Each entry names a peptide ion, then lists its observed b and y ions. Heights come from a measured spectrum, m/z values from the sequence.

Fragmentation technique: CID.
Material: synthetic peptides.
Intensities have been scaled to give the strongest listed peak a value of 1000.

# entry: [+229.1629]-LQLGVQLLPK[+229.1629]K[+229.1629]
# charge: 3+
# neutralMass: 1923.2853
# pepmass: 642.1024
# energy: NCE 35
m/e  intensity  Ion
830.586  1000  y3
415.797  779  y3²⁺
472.339  442  y4²⁺
584.397  403  b3
868.545  364  b6
670.955  338  y8²⁺
791.526  338  y10²⁺
981.629  286  b7
471.313  260  b2
376.276  234  y1
740.487  208  b5
343.254  195  b1
592.910  182  y6²⁺
775.016  169  b10²⁺
1094.714  169  b8
943.670  156  y4
528.881  143  y5²⁺
727.497  143  y9²⁺
733.534  52  y2
1056.755  52  y5
1184.813  26  y6
//

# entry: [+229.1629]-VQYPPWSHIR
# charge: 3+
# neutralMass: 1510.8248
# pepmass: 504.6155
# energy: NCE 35
m/e  intensity  Ion
620.361  1000  b3
446.743  640  y7²⁺
795.426  400  y6
457.297  240  b2
512.294  140  y4
698.373  140  y5
398.217  60  y6²⁺
425.262  60  y3
592.304  60  y9²⁺
892.479  50  y7
669.364  40  b9²⁺
288.203  30  y2
612.822  30  b8²⁺
175.119  20  y1
256.651  20  y4²⁺
329.239  20  b1
528.275  20  y8²⁺
717.413  20  b4
349.690  10  y5²⁺
//

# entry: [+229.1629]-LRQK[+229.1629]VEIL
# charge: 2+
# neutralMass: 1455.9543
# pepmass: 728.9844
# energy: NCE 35
m/e  intensity  Ion
606.895  1000  b6²⁺
663.437  340  b7²⁺
542.374  130  b5²⁺
492.840  80  b4²⁺
499.355  40  b2
958.613  40  y6
830.555  30  y5
343.254  20  b1
557.861  20  y7²⁺
627.414  10  b3
1083.740  10  b5
1114.715  10  y7
1212.783  10  b6
//

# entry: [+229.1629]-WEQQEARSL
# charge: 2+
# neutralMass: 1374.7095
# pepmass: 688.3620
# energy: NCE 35
m/e  intensity  Ion
930.452  1000  b5
446.272  873  y4
579.299  873  b7²⁺
545.292  473  b2
673.351  309  b3
831.432  309  y7
960.474  255  y8
801.409  236  b4
416.250  218  b1
1001.489  182  b6
622.815  146  b8²⁺
575.315  73  y5
703.373  55  y6
375.235  36  y3
219.134  18  y2
480.741  18  y8²⁺
//

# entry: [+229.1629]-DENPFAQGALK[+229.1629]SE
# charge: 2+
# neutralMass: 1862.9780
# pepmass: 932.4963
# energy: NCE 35
m/e  intensity  Ion
815.454  1000  b11²⁺
1276.710  730  y10
833.493  690  y6
588.283  550  b3
1032.589  460  y8
858.970  400  b12²⁺
903.441  370  b6
1031.500  370  b7
832.404  330  b5
474.240  280  b2
345.197  240  b1
592.350  220  y3
1390.753  220  y11
705.434  210  y4
961.552  200  y7
1159.558  200  b9
1272.642  170  b10
776.472  120  y5
1088.521  110  b8
1519.795  110  y12
685.335  100  b4
1179.657  90  y9
638.859  20  y10²⁺
//

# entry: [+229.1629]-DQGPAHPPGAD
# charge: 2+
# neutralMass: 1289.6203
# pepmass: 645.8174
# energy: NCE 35
m/e  intensity  Ion
456.209  1000  y5
835.426  880  b6
579.299  150  b10²⁺
359.156  110  y4
698.367  100  b5
345.197  90  b1
627.330  90  b4
418.217  70  b6²⁺
593.268  60  y6
466.743  40  b7²⁺
530.277  30  b3
543.780  30  b9²⁺
818.379  20  y9
946.438  20  y10
473.256  10  b2
515.269  10  b8²⁺
932.479  10  b7
//

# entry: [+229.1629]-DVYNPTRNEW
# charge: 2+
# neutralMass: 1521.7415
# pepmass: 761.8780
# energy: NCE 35
m/e  intensity  Ion
659.833  1000  b9²⁺
721.372  610  b4
802.384  320  y6
345.197  300  b1
1178.559  290  y9
538.290  240  b7²⁺
1079.490  230  y8
607.329  210  b3
595.312  200  b8²⁺
444.266  170  b2
916.427  160  y7
919.472  90  b6
604.284  70  y4
705.331  30  y5
818.425  30  b5
1075.573  20  b7
1318.659  10  b9
//

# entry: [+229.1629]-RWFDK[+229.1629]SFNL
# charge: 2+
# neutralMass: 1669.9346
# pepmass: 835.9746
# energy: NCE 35
m/e  intensity  Ion
770.427  1000  b8²⁺
837.503  300  y5
386.271  120  b1
596.356  120  b5²⁺
713.406  120  b7²⁺
719.419  120  b3
1285.678  110  y8
639.872  70  b6²⁺
952.530  60  y6
572.351  30  b2
1099.599  30  y7
1425.804  10  b7
//

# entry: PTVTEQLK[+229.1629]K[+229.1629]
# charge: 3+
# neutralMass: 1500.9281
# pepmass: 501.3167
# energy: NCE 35
m/e  intensity  Ion
602.887  1000  y6²⁺
652.421  960  y7²⁺
487.842  440  y4²⁺
702.945  380  y8²⁺
367.270  370  y2²⁺
552.363  350  y5²⁺
423.812  280  y3²⁺
376.276  170  y1
563.837  150  b8²⁺
199.108  70  b2
298.176  50  b3
399.224  50  b4
528.266  50  b5
656.325  40  b6
769.409  30  b7
846.618  10  y3
//

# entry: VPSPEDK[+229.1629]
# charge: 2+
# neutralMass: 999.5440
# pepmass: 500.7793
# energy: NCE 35
m/e  intensity  Ion
359.203  1000  y4²⁺
451.245  870  y6²⁺
717.398  570  y4
402.719  500  y5²⁺
804.430  320  y5
491.303  290  y2
376.276  190  y1
284.160  140  b3
620.345  120  y3
197.128  80  b2
625.283  50  b6
901.483  20  y6
510.256  10  b5
//

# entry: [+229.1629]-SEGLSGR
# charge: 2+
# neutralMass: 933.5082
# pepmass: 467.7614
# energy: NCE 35
m/e  intensity  Ion
446.245  1000  b2
489.278  460  y5
616.350  450  b4
760.404  410  b6
703.382  340  b5
175.119  290  y1
503.266  280  b3
618.321  170  y6
432.257  150  y4
309.664  110  y6²⁺
317.202  90  b1
319.172  60  y3
232.140  40  y2
245.143  40  y5²⁺
//

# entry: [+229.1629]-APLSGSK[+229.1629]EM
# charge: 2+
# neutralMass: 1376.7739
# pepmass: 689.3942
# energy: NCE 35
m/e  intensity  Ion
1077.581  1000  y8
301.207  350  b1
614.869  260  b8²⁺
867.444  200  y6
780.412  120  y5
550.347  110  b7²⁺
539.294  100  y8²⁺
511.344  60  b3
598.376  60  b4
655.398  60  b5
636.359  40  y3
980.528  40  y7
723.391  30  y4
398.260  20  b2
742.430  20  b6
//

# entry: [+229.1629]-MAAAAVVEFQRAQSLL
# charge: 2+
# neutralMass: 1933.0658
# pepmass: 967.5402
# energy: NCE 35
m/e  intensity  Ion
901.993  1000  b15²⁺
645.359  890  b5
744.428  860  b6
1190.653  790  y10
801.935  780  b13²⁺
845.451  700  b14²⁺
843.496  560  b7
574.322  540  b4
1360.758  530  y12
1091.584  520  y9
503.285  480  b3
1289.721  480  y11
1431.795  400  y13
432.248  390  b2
1502.833  370  y14
361.211  280  b1
1573.870  270  y15
1119.607  230  b9
687.415  220  y6
815.473  220  y7
972.539  180  b8
737.906  150  b12²⁺
702.387  140  b11²⁺
1247.666  140  b10
787.438  130  y15²⁺
962.542  100  y8
716.401  70  y13²⁺
1474.804  70  b12
460.277  60  y4
546.296  60  y9²⁺
680.883  60  y12²⁺
1403.767  60  b11
595.830  50  y10²⁺
1602.862  40  b13
751.920  30  y14²⁺
531.314  20  y5
//